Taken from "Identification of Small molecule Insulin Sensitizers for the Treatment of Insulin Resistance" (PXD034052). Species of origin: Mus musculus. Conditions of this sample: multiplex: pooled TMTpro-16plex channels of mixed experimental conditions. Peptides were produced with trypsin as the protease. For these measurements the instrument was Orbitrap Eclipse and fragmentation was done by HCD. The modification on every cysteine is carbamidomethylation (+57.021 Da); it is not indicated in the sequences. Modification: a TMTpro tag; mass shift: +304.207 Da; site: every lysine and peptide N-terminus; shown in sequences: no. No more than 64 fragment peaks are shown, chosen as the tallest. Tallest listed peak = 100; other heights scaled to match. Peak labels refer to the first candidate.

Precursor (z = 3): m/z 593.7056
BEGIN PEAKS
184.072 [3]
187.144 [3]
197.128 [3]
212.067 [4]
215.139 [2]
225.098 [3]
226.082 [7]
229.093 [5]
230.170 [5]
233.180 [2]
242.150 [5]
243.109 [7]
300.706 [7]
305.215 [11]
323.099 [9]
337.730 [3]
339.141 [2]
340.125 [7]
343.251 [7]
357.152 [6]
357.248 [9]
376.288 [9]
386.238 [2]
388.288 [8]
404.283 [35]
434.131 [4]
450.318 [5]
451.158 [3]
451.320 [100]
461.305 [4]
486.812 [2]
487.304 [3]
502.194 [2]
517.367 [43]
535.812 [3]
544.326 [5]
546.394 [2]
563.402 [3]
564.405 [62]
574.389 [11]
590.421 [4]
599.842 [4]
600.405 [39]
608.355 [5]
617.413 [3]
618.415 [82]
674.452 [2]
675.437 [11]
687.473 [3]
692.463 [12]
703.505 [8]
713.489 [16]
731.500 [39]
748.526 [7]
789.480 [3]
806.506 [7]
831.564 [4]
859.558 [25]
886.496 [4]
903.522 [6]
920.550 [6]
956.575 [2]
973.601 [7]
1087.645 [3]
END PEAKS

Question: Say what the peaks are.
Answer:
- 451.320: y1+ +K
- 564.405: y2+ +L
- 692.463: y3+ +Q
- 806.506: y4+ +N
- 920.550: y5+ +N
- 404.283: b1+ +V
- 517.367: b2+ +L
- 618.415: b3+ +T
- 731.500: b4+ +L
- 859.558: b5+ +Q
- 973.601: b6+ +N
- 1087.645: b7+ +N
- 546.394: y2-H2O+
- 674.452: y3-H2O+
- 675.437: y3-NH3+
- 789.480: y4-NH3+
- 903.522: y5-NH3+
- 600.405: b3-H2O+
- 713.489: b4-H2O+
- 956.575: b6-NH3+
- 376.288: a1+
- 590.421: a3+
- 703.505: a4+
- 831.564: a5+
- 187.144: int LT-CO
- 197.128: int LT-H2O
- 215.139: int LT
- 229.093: int NN
- 242.150: int LQ
- 243.109: int QN
- 357.152: int QNN
- 305.215: tag ion

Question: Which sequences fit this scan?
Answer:
#1 VLTLQNNQLK, probability 0.99

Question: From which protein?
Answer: Leucine-rich repeat-containing G-protein coupled receptor 4 (Lgr4, A2ARI4), residues 109 to 118.

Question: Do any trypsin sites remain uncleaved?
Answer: No missed sites.